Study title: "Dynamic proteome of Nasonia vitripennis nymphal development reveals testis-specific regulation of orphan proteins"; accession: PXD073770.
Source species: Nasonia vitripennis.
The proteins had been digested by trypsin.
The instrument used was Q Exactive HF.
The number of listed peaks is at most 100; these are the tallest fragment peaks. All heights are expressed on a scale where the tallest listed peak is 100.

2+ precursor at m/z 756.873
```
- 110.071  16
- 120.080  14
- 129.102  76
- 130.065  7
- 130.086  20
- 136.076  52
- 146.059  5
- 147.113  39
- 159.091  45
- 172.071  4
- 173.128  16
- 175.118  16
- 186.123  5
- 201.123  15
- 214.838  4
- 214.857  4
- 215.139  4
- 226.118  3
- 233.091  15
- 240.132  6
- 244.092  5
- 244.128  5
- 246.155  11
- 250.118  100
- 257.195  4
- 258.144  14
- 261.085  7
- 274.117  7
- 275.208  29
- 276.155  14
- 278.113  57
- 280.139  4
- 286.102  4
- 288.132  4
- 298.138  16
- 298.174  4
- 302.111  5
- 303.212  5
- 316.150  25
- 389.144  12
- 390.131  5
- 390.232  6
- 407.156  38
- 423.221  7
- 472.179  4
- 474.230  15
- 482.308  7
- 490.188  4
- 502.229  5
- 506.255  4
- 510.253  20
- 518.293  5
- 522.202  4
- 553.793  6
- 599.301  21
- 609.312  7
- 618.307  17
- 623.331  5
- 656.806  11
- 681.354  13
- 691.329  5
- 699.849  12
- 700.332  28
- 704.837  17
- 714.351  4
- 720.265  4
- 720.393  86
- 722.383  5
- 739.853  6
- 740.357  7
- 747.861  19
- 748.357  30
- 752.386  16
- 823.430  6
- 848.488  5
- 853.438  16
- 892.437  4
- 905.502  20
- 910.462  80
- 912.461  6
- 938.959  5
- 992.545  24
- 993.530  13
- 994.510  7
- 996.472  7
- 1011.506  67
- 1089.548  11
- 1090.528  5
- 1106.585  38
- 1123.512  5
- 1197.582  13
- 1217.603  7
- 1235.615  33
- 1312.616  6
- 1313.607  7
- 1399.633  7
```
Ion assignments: y1-H2O = 129.102 | y1-NH3 = 130.086 | Imm-Y = 136.076 | y1 = 147.113 | Imm-W = 159.091 | a2 = 173.128 | b2 = 201.123 | int. QD = 244.092 | int. DK = 244.128 | y2-H2O = 257.195 | int. DW-CO = 274.117 | y2 = 275.208 | int. WT = 288.132 | b3-H2O = 298.138 | int. DW = 302.111 | b3 = 316.150 | int. SDW = 389.144 | y3 = 390.232 | a4 = 474.230 | b4 = 502.229 | y9++ = 506.255 | y4 = 518.293 | y10++ = 599.301 | y11++ = 656.806 | y5 = 681.354 | y12-H2O++ = 691.329 | y12++ = 700.332 | prec-H2O++ = 747.861 | prec-NH3++ = 748.357 | y6 = 752.386 | y7 = 853.438 | y8-H2O = 892.437 | y8 = 910.462 | y9 = 1011.506 | b10 = 1123.512 | y10 = 1197.582 | y11 = 1312.616 | y12 = 1399.633
Peptide: ISDWTGTAYQDKK (0.99)
Modified residues: none | Elemental formula: C67H101N17O23 | Intensity explained: 49% | Bond coverage: 12 of 12 | Neutral mass: 1511.731 Da
Apparently also in the isolation window: NYENSGKPLSFEK, 2+, precursor 756.87. Ions: y2 = 276.155 | b2 = 278.113 | b3 = 407.156 | y3 = 423.221 | y4 = 510.253 | y6 = 720.393 | y7 = 848.488 | y8 = 905.502 | y10 = 1106.585 | y11 = 1235.615